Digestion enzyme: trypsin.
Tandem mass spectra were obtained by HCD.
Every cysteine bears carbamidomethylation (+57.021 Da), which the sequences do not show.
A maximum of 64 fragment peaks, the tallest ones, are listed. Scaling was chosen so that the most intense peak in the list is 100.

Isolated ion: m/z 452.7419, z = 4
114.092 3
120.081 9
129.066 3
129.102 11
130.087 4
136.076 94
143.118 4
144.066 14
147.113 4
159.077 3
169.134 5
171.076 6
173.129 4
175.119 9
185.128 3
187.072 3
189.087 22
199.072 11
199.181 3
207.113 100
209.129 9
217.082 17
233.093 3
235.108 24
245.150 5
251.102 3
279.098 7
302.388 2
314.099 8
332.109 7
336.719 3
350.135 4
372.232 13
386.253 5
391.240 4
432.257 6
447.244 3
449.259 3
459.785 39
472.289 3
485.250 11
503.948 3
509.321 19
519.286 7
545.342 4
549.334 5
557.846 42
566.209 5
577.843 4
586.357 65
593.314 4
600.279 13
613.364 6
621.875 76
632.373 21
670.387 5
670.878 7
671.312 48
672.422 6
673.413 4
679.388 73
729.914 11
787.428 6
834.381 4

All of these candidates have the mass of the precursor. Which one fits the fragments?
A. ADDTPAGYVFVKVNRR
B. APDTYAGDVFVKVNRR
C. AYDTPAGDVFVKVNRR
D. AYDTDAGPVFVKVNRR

AYDTDAGPVFVKVNRR, candidate D. Matched fragment ions of the b and y series: 7 for A, 6 for B, 11 for C and 17 for D.

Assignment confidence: near certain, 99%
Peak assignments:
y1 175.119
y5 672.422
y5++ 336.719
y6++ 386.253
y7++ 459.785
y8++ 509.321
y9++ 557.846
y9+++ 372.232
y10++ 586.357
y10+++ 391.240
y11++ 621.875
y12++ 679.388
y13++ 729.914
y14++ 787.428
b2 235.108
b3 350.135
b5 566.209
y9-NH3++ 549.334
y10-NH3++ 577.843
y11-NH3++ 613.364
y12-H2O++ 670.387
y12-NH3++ 670.878
a2 207.113
internal-AG 129.066
internal-DA-CO 159.077
internal-DA 187.072
internal-DT-CO 189.087
internal-DT-H2O 199.072
internal-DT 217.082
internal-YD-CO 251.102
internal-YD 279.098
internal-DTD-H2O 314.099
internal-DTD 332.109
immonium F 120.081
immonium Y 136.076